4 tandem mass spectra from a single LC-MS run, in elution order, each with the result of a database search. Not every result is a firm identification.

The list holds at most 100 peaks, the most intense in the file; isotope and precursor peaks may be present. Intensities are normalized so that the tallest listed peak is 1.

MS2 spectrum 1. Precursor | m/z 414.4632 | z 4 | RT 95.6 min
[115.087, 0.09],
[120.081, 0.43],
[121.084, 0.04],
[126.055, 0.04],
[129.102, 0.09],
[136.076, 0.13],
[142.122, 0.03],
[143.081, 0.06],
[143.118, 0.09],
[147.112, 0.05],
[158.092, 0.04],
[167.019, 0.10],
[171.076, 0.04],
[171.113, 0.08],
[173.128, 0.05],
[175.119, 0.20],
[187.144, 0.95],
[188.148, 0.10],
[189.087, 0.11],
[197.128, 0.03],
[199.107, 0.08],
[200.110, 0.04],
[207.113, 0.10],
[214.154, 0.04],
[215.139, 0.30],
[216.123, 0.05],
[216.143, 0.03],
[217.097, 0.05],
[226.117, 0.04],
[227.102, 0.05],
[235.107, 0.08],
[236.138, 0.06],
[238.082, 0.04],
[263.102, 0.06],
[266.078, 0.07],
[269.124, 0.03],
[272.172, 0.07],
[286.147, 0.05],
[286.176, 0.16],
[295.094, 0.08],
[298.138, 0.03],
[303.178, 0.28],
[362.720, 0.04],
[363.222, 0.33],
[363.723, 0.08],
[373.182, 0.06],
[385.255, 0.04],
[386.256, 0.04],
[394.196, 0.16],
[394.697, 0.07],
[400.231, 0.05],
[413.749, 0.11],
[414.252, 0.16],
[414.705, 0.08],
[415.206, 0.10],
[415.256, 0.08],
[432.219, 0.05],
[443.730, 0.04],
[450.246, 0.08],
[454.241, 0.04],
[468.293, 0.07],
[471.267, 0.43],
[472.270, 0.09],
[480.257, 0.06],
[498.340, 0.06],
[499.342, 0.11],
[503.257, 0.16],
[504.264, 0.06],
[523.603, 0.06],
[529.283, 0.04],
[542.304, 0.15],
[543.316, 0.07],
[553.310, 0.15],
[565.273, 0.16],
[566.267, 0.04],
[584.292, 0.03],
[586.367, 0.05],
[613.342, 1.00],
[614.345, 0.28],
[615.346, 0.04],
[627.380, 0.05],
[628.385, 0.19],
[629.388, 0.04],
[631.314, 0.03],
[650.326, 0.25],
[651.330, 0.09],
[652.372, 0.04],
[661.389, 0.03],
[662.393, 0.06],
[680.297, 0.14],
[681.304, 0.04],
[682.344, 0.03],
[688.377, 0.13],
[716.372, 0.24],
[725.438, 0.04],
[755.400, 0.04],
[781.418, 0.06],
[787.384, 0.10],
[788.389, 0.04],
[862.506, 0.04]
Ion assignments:
  175.12 y(1) +R
  303.18 y(2) +Q
  432.22 y(3) +E
  503.26 y(4) +A
  650.33 y(5) +F
  787.38 y(6) +H
  394.20 y(6) 2+
  443.73 y(7) 2+ +V
  480.26 y(12) 3+
  373.18 b(3) +SER
  158.09 y(1)-NH3
  286.15 y(2)-NH3
  189.09 a(2)
  120.08 Imm-F
  121.08 Imm-F 13C
  394.70 y(6) 2+ 13C
  504.26 y(4) 13C
  651.33 y(5) 13C
  788.39 y(6) 13C
Suggested sequence: SERPS(+27.99)AIVHFAEQR - favoured, 80%; S(+27.99)ERPSAIVHFAEQR - outside chance, 5%
Localization is not certain.
Measured neutral mass: 1653.824 Da

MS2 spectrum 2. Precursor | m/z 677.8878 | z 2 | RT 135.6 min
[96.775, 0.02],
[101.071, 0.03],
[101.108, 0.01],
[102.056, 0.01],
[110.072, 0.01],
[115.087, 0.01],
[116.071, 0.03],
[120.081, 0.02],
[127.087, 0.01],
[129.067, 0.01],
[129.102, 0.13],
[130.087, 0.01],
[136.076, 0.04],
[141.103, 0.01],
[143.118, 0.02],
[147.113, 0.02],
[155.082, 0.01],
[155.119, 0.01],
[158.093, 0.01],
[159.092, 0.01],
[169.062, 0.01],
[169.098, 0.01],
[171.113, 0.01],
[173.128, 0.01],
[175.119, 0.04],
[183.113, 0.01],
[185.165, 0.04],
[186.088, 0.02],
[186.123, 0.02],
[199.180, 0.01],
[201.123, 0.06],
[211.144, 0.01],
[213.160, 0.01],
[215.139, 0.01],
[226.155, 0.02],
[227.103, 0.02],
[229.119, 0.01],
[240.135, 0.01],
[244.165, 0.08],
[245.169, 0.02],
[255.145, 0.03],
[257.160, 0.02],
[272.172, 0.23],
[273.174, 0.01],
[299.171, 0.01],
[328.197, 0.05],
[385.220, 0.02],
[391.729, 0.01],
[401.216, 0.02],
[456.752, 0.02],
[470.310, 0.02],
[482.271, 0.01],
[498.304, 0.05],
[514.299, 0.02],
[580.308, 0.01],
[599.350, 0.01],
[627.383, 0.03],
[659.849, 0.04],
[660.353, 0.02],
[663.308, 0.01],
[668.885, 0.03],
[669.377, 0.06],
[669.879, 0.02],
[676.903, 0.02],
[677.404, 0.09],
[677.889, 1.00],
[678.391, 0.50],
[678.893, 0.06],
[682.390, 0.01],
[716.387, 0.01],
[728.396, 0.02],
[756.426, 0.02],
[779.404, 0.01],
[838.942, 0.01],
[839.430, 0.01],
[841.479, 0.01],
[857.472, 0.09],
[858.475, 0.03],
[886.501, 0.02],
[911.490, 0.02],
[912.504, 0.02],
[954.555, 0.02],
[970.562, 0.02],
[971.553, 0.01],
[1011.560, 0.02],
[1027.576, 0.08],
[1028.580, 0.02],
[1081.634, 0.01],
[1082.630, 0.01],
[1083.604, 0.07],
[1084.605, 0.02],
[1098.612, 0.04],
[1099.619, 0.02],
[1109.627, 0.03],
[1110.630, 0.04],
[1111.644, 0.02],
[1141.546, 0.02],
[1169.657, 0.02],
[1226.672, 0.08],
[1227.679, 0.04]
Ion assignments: no ion series assigned
Suggested sequence: no reliable match
Measured neutral mass: 1353.761 Da

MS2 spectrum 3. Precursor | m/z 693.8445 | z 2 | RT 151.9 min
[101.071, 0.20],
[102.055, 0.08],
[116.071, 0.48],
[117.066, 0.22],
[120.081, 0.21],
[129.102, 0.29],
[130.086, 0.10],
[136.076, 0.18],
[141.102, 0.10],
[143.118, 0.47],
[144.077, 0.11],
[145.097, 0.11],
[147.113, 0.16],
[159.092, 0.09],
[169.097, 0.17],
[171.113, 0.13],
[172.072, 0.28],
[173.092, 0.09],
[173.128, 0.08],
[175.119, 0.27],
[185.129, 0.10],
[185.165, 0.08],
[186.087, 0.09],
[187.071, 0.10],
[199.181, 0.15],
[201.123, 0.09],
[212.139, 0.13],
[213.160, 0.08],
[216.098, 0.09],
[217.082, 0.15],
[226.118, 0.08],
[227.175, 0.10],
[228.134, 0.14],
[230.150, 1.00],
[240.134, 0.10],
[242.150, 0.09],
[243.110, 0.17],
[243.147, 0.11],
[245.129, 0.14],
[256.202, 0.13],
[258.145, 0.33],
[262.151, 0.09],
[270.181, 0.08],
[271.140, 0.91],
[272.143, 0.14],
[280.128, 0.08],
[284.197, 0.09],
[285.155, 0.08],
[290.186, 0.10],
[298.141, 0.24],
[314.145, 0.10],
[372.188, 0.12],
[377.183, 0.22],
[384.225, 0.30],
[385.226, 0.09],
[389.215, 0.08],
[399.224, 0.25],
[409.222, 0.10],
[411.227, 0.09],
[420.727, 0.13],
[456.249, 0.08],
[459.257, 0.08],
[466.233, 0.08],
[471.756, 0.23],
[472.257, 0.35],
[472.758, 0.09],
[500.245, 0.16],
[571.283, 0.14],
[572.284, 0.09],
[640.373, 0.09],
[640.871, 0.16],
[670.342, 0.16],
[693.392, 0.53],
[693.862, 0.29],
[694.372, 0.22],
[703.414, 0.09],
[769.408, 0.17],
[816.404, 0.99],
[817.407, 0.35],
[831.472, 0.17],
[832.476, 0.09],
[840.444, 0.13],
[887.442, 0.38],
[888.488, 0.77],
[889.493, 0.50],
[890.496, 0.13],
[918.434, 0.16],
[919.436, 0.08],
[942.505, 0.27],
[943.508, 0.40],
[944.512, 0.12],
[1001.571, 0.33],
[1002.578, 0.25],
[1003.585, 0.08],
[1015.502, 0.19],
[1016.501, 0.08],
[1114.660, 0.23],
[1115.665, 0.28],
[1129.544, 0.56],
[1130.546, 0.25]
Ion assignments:
  175.12 y(1) +R
  262.15 y(2) +S
  409.22 y(3) +F
  816.40 y(6) +PFY
  887.44 y(7) +A
  1015.50 y(8) +Q
  1129.54 y(9) +N
  258.15 b(2) +(+57.02)-SL
  372.19 b(3) +N
  500.25 b(4) +Q
  571.28 b(5) +A
  240.13 b(2)-H2O
  117.07 a(1)
  230.15 a(2)
  314.15 int. NQA
  101.07 Imm-Q
  120.08 Imm-F
  136.08 Imm-Y
  572.28 b(5) 13C
  817.41 y(6) 13C
  1016.50 y(8) 13C
  1130.55 y(9) 13C
Suggested sequence: (+57.02)-SLNQAPFYFSR - uncertain, 60%
Measured neutral mass: 1385.674 Da

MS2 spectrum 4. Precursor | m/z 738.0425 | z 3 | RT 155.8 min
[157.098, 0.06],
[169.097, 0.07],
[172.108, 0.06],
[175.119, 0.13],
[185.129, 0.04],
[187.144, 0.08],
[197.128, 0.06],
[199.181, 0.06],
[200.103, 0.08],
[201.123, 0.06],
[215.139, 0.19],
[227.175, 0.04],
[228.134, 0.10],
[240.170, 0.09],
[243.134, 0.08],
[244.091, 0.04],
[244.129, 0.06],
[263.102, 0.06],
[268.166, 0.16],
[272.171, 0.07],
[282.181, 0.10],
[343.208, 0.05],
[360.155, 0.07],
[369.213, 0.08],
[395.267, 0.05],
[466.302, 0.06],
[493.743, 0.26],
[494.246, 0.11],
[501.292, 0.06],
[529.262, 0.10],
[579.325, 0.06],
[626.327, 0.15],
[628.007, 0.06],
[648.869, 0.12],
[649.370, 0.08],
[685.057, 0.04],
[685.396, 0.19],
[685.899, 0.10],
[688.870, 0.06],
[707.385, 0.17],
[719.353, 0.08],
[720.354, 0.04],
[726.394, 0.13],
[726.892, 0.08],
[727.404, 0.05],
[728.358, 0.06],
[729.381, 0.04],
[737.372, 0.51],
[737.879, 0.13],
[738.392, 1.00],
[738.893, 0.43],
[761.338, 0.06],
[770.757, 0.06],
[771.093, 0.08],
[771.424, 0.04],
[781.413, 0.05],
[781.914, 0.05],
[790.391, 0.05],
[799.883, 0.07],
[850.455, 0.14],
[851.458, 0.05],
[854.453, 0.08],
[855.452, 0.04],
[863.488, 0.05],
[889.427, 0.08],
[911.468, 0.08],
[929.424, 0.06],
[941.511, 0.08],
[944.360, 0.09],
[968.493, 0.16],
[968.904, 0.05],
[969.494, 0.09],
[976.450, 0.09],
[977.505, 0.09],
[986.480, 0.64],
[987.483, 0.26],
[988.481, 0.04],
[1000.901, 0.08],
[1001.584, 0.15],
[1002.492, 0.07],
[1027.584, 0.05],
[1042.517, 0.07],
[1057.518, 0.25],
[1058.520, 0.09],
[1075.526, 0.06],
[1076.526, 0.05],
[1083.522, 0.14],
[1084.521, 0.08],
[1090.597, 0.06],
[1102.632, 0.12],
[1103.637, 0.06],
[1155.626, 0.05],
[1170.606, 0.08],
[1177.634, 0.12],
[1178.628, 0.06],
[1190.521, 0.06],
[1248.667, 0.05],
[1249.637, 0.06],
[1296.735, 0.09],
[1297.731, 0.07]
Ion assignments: no ion series assigned
Suggested sequence: unidentified
Measured neutral mass: 2211.106 Da

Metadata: Proteins were subjected to digestion with trypsin. The instrument in this experiment was Q Exactive; ions were fragmented by HCD.